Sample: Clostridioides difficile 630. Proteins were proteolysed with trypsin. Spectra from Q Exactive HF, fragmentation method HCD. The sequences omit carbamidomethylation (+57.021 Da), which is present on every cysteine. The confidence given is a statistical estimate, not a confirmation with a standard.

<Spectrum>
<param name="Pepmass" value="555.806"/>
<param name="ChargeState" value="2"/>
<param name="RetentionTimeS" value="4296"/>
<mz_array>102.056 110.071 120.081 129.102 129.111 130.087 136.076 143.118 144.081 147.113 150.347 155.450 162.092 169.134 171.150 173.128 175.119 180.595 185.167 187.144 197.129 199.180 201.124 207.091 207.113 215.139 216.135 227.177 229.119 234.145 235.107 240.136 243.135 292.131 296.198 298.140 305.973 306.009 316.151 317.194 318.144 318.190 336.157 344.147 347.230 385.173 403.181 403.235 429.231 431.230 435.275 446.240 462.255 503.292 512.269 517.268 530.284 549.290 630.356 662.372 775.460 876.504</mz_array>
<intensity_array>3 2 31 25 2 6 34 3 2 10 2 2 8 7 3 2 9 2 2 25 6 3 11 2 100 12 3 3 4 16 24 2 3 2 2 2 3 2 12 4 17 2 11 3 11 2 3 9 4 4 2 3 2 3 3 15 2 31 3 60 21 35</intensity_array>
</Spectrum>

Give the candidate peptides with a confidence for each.
SFTIISDLSK, near certain

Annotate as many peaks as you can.
- 207.113: a2
- 662.372: y6
- 876.504: y8
- 120.081: immonium F
- 549.290: y5
- 129.102: y1-18
- 187.144: int TI-28
- 235.107: b2
- 775.460: y7
- 318.144: b3-18
- 234.145: y2
- 215.139: int TI
- 316.151: int ISD
- 347.230: y3
- 201.124: int IS
- 336.157: b3
- 147.113: y1
- 197.129: int TI-18
- 130.087: y1-17
- 431.230: b4-18
- 229.119: int DL
- 216.135: y2-18
- 227.177: int II
- 503.292: y9-18^2
- 403.181: int SDLS
- 199.180: int II-28
- 462.255: y4
- 173.128: int IS-28
- 298.140: int ISD-18

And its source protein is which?
Membrane protein (CD630_18010, Q187B2), residues 205 to 214.

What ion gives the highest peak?
The identity of the m/z 207.113 peak is a2: the first 2 residues (SF), charge 1+, minus CO.

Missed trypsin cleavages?
Zero.